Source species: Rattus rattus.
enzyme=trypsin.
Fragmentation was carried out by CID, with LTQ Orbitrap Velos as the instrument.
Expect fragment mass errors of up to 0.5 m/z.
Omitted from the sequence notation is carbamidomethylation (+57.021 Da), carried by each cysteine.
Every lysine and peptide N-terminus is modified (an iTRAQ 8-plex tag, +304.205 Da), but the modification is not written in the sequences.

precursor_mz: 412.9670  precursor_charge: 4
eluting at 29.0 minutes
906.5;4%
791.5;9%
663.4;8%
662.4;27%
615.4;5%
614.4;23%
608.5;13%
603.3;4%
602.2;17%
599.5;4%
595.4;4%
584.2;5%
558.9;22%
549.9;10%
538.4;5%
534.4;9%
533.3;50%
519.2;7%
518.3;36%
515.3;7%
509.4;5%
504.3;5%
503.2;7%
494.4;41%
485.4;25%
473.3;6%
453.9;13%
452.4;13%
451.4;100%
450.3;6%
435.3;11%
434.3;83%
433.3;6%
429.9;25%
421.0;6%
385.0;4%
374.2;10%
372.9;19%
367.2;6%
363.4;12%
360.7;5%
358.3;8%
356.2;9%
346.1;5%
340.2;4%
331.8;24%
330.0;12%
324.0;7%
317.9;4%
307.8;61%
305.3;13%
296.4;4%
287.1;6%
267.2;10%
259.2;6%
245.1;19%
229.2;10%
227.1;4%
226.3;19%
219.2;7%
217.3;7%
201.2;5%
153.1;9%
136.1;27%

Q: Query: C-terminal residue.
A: K, that is, lysine.

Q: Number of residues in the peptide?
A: 8 residues in total.

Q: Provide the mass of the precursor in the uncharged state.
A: Subtract 1.00728 from the m/z and multiply the result by 4: 1647.839 Da.

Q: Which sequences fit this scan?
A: EVEEDEYK
Match probability: 0.99
Competing matches: nothing close

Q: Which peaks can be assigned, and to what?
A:
y1 +K	451.4
y1++	226.3
y2 +Y	614.4
y2++	307.8
y4++ +DE	429.9
y5++ +E	494.4
y6++ +E	558.9
y7++ +V	608.5
b1 +E	434.3
b2 +V	533.3
b2++	267.2
b3 +E	662.4
b3++	331.8
b4 +E	791.5
b5 +D	906.5
b5++	453.9
b6++ +E	518.3
y1-H2O	433.3
y5-H2O++	485.4
y6-H2O++	549.9
b2-H2O	515.3
imm Y	136.1
b1 isotope	435.3
y1 isotope	452.4
b2 isotope	534.4
y2 isotope	615.4
b3 isotope	663.4

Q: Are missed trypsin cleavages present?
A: Zero missed sites.